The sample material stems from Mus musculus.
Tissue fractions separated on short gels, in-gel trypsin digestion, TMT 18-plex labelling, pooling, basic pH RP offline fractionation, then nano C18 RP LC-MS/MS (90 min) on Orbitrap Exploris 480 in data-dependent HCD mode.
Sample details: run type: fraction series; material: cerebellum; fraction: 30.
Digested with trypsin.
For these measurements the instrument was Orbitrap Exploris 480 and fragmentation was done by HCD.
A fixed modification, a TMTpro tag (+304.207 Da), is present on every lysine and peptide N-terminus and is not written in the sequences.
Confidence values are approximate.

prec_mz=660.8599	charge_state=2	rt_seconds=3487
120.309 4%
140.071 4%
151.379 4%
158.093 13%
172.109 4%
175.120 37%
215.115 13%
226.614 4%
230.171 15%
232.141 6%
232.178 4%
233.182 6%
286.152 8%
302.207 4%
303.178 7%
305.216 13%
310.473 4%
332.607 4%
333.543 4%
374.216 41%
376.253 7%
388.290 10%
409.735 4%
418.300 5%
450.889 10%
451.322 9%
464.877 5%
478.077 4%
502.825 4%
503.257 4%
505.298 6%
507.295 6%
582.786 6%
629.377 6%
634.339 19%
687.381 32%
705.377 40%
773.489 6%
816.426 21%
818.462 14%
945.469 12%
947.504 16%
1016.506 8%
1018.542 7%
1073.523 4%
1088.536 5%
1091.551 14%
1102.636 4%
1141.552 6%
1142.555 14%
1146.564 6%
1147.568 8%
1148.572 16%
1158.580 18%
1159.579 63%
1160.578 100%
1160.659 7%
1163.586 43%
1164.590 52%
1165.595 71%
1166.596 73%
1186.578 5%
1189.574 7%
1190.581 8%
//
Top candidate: AEEALEAAGR - almost certain
Mods: only the fixed ones; Chemical formula: C49[13C]7H94N14[15N]2O20; Theoretical neutral mass: 1319.7006 Da; Error: +3.5 ppm; Explained intensity: 32%; Bonds covered: 9 of 9; Source protein: Armadillo repeat-containing protein 5 (Armc5, Q5EBP3); Location: 829-838; Species: Mus musculus; Observed mass: 1319.705 Da; Stretches of unproven order: none
Peak annotations: {"158.093": "y1-NH3", "175.120": "y1", "215.115": "y2-NH3", "232.141": "y2", "286.152": "y3-NH3", "303.178": "y3", "305.216": "whole tag", "374.216": "y4", "376.253": "b1", "503.257": "y5", "505.298": "b2", "634.339": "b3", "687.381": "y7", "705.377": "b4", "816.426": "y8", "818.462": "b5", "945.469": "y9", "947.504": "b6", "1018.542": "b7"}